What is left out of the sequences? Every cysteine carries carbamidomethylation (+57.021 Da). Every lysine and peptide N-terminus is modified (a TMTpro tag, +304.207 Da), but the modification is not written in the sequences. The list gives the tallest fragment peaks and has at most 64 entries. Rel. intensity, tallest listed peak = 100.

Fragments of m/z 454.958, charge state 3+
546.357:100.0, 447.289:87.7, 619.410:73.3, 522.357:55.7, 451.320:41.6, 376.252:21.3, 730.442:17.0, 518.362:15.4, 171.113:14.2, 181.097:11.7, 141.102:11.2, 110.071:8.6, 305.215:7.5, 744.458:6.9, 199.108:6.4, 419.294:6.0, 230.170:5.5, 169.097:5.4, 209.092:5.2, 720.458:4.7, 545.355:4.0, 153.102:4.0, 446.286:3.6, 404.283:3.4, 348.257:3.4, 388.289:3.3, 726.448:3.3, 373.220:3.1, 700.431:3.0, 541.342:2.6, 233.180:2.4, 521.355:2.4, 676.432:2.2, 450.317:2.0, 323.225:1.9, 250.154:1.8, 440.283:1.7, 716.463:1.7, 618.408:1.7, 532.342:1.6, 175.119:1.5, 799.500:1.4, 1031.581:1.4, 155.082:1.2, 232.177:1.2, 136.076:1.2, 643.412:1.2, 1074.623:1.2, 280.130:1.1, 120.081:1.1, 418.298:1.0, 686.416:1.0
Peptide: AAVPTPAK (confidence 0.99)
Calculated monoisotopic mass: 1361.8528 Da; Share of listed intensity explained: 84%; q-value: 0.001; Precursor neutral mass: 1361.852 Da
Fragment matches:
546.357:100.0 b(3)+, 447.289:87.7 b(2)+, 619.410:73.3 y(3)+, 522.357:55.7 y(2)+, 451.320:41.6 y(1)+, 376.252:21.3 b(1)+, 730.442:17.0 n/a, 518.362:15.4 a(3)+, 171.113:14.2 int AV, 181.097:11.7 int PT-H2O, 141.102:11.2 int PA-CO, 110.071:8.6 n/a, 305.215:7.5 tag ion, 744.458:6.9 b(5)+, 199.108:6.4 int PT, 419.294:6.0 a(2)+, 230.170:5.5 n/a, 169.097:5.4 int PA, 209.092:5.2 n/a, 720.458:4.7 y(4)+, 545.355:4.0 n/a, 153.102:4.0 n/a, 446.286:3.6 n/a, 404.283:3.4 n/a, 348.257:3.4 a(1)+, 388.289:3.3 n/a, 726.448:3.3 b(5)-H2O+, 373.220:3.1 n/a, 700.431:3.0 n/a, 541.342:2.6 n/a, 233.180:2.4 n/a, 521.355:2.4 n/a, 676.432:2.2 n/a, 450.317:2.0 n/a, 323.225:1.9 n/a, 250.154:1.8 n/a, 440.283:1.7 n/a, 716.463:1.7 a(5)+, 618.408:1.7 n/a, 532.342:1.6 n/a, 175.119:1.5 n/a, 799.500:1.4 y(5)-H2O+, 1031.581:1.4 n/a, 155.082:1.2 n/a, 232.177:1.2 n/a, 136.076:1.2 n/a, 643.412:1.2 b(4)+, 1074.623:1.2 n/a, 280.130:1.1 n/a, 120.081:1.1 n/a, 418.298:1.0 n/a, 686.416:1.0 n/a

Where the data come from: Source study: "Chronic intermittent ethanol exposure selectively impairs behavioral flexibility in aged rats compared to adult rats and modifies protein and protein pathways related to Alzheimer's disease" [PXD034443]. Sample source (organism): Rattus norvegicus. Experimental condition: material: hippocampus; time: young adult (8 weeks old at start); tmt mix: ethanol gavage and water gavage rats; fraction: 9. Protease for the digest: trypsin. Run on Q Exactive HF.